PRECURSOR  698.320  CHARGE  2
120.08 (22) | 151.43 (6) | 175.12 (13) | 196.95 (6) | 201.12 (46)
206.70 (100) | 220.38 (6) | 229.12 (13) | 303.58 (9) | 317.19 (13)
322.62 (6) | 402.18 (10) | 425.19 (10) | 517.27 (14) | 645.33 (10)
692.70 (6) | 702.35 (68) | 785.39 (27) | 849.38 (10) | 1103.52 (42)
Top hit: VEGGGFM[Oxidation]GQAEAAR [firm]
Mods: oxidation on M7 | Chemical formula: C57H90N18O21S | Matched intensity: 66% | Bond coverage: 7 of 13 | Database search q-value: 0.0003 | Protein: Small ribosomal subunit protein uS9 (rps9, Q8U0E7) | Protein's organism: Pyrococcus furiosus | Order not shown by the fragments: V1-E2, G3-F6, A10-E11
What each peak is:
- Imm-F, 120.08
- y1, 175.12
- a2, 201.12
- b2, 229.12
- y3, 317.19
- y8++, 425.19
- y5, 517.27
- y6, 645.33
- y7, 702.35
- y8-CH4SO, 785.39
- y8, 849.38
- y12-CH4SO, 1103.52

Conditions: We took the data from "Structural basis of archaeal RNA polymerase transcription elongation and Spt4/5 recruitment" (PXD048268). Sample source (organism): Pyrococcus furiosus. Sample details: material: His-tag affinity eluate from cell lysate; genotype: His-tagged rpoD (RNA polymerase subunit D); treatment: pulldown bait: His-tagged RNA polymerase; time: 12 hours growth; medium: half-strength SME with yeast extract, peptone, pyruvate; setting: 95 °C, anaerobic. The digesting enzyme was trypsin. Measured on Q Exactive HF.